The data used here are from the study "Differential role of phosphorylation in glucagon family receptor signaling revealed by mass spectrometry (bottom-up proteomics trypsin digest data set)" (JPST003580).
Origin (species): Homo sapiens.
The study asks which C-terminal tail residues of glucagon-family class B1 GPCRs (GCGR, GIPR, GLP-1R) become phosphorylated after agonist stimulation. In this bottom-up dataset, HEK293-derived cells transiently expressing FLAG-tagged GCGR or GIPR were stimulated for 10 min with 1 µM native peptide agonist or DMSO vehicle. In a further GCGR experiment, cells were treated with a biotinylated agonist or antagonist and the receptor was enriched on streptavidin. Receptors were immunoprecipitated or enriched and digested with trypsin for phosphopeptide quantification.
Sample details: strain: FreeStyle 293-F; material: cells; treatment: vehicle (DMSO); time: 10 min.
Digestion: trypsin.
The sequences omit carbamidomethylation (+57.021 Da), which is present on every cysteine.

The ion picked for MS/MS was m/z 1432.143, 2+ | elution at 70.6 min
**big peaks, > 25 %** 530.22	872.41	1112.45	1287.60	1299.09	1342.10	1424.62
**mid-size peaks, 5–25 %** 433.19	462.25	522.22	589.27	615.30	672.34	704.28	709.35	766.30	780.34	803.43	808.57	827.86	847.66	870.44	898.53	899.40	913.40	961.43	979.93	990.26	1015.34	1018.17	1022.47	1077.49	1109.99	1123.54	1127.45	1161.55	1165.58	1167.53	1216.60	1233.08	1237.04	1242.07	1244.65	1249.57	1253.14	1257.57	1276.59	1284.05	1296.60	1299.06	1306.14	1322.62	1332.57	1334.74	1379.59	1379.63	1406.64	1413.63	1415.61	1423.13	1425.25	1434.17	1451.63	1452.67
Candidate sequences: {"SIGHQWYWTYEYTDYGGLIFNSY": "75%"}
Precursor neutral mass: 2862.271 Da
Peaks accounted for: 530.22 -> y4; 872.41 -> b7; 1379.63 -> y22-H2O(2+); 870.44 -> y8; 1249.57 -> y11; 1167.53 -> b19(2+); 1423.13 -> precursor-H2O(2+); 1332.57 -> b22-H2O(2+); 709.35 -> b6; 1451.63 -> b11